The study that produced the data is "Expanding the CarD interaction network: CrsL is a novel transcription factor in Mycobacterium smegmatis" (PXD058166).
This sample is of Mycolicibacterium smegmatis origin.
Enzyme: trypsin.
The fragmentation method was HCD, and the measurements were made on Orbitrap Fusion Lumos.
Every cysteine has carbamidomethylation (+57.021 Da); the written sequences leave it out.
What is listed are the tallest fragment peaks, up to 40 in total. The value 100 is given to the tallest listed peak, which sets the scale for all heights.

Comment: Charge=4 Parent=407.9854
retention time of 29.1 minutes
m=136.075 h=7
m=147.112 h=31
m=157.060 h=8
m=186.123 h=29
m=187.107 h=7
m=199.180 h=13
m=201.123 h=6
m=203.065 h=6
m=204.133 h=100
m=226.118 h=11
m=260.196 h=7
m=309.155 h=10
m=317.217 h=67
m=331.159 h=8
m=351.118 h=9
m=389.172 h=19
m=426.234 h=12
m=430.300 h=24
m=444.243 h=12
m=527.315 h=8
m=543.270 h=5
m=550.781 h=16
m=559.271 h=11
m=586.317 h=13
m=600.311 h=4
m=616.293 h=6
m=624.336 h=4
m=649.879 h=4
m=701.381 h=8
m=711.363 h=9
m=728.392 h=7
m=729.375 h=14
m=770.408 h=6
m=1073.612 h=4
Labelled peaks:
m/z 147.112: y1 +K
m/z 204.133: y2 +G
m/z 317.217: y3 +I
m/z 430.300: y4 +I
m/z 649.879: y12++
m/z 203.065: b2 +SD
m/z 331.159: b3 +K
m/z 444.243: b4 +L
m/z 559.271: b5 +N[+0.9840]
m/z 616.293: b6 +G
m/z 729.375: b7 +L
m/z 550.781: b10++ +KEN
m/z 600.311: b11++ +V
m/z 186.123: y2-H2O
m/z 187.107: y2-NH3
m/z 527.315: y10-NH3++
m/z 426.234: b4-H2O
m/z 711.363: b7-H2O
m/z 701.381: a7
Candidate peptides:
1. SDKLN[+0.9840]GLKENVIIGK 0.98
Mods: deamidation on N5
Calculated mass: 1627.9145 Da
Matched intensity: 74%
Bond coverage: 11 of 14
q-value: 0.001
Observed mass: 1627.912 Da